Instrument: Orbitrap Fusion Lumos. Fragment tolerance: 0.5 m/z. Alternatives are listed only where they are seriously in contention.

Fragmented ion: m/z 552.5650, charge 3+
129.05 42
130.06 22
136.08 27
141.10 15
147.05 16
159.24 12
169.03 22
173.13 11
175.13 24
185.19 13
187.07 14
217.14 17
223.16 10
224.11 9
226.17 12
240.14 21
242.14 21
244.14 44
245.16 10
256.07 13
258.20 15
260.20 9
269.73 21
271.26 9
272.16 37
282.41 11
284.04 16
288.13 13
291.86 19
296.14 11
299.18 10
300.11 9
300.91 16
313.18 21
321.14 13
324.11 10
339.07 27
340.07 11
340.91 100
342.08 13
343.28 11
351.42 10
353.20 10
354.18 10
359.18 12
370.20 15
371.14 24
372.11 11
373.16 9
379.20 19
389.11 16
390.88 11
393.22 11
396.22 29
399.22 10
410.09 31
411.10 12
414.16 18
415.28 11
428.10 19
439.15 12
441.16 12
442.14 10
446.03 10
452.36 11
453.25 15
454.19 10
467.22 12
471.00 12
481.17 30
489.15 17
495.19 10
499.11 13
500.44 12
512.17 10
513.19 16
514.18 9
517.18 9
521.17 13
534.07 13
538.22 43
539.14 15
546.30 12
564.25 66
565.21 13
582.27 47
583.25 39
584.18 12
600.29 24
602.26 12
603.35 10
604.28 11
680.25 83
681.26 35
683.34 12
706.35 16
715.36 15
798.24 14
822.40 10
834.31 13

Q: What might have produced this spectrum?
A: EGDGSATTDAAPATS[+79.9663]PK
Match probability: 0.99

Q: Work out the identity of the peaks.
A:
- 147.05: y1
- 244.14: y2
- 512.17: y4
- 680.25: y6
- 822.40: y8
- 187.07: b2
- 359.18: b4
- 446.03: b5
- 517.18: b6
- 834.31: b9
- 453.25: b10²⁺
- 129.05: y1-H2O
- 313.18: y3-H3PO4
- 414.16: y4-H3PO4
- 582.27: y6-H3PO4
- 681.26: y6 iso1

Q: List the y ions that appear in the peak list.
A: y1, y2, y4, y6 and y8.

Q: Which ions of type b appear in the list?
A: b2, b4, b5, b6, b9 and b10.

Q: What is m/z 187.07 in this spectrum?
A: Ion: b2. m/z: 187.07. Corresponds to the first 2 residues (EG), charge 1+.